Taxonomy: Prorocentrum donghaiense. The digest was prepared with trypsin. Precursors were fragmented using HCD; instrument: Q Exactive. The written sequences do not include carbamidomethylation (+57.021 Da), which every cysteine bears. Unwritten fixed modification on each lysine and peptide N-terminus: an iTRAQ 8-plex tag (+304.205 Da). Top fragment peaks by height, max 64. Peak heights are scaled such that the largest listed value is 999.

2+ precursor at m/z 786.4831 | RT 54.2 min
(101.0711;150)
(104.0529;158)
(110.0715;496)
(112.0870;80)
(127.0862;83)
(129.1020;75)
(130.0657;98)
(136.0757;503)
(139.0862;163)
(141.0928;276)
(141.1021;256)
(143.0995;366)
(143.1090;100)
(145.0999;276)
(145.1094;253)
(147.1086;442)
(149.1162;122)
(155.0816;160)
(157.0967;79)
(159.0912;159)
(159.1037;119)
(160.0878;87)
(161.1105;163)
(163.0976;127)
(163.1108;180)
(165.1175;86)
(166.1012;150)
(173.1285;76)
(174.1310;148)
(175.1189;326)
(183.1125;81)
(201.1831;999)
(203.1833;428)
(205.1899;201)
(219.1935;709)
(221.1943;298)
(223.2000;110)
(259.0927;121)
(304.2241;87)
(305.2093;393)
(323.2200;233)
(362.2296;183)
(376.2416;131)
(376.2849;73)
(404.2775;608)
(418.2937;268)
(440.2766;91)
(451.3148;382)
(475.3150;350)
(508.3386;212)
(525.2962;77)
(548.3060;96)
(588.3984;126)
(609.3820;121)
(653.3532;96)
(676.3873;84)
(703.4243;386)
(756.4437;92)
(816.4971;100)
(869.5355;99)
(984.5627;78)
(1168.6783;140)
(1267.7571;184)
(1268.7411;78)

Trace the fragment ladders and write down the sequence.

Taking the precursor at m/z 786.4831 with its charge of 2+, we get a neutral mass of 1570.952 Da.

Take water plus a proton (19.018) as the start and read the y series from the C-terminus:
y1 451.3148: +432.2970 = K(+304.21)
y2 508.3386: +57.0238 = G
y3 609.3820: +101.0434 = T
y4 756.4437: +147.0617 = F
y5 869.5355: +113.0918 = L/I
y6 984.5627: +115.0272 = D
y8 1168.6783: +184.1156 = a gap consistent with A + L/I
Mass difference, last y ion to MH+: 403.28 = V with the terminal +304.21

b ladder from the N-terminus, baseline proton = 1.007:
b1 404.2775: +403.2702 = V with the terminal +304.21
b2 475.3150: +71.0375 = A
b3 588.3984: +113.0834 = L/I
b4 703.4243: +115.0259 = D

The peptide VALDIFTGK is the match, with a theoretical mass of 1570.954 Da. The steps do not tell L from I, so the letters chosen there are not shown by the ladders.

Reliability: very strong
Ions assigned: 305.2093 whole tag, 376.2849 a1+, 404.2775 b1+, 451.3148 y1+, 475.3150 b2+, 508.3386 y2+, 588.3984 b3+, 609.3820 y3+, 703.4243 b4+, 756.4437 y4+, 869.5355 y5+, 984.5627 y6+, 1168.6783 y8+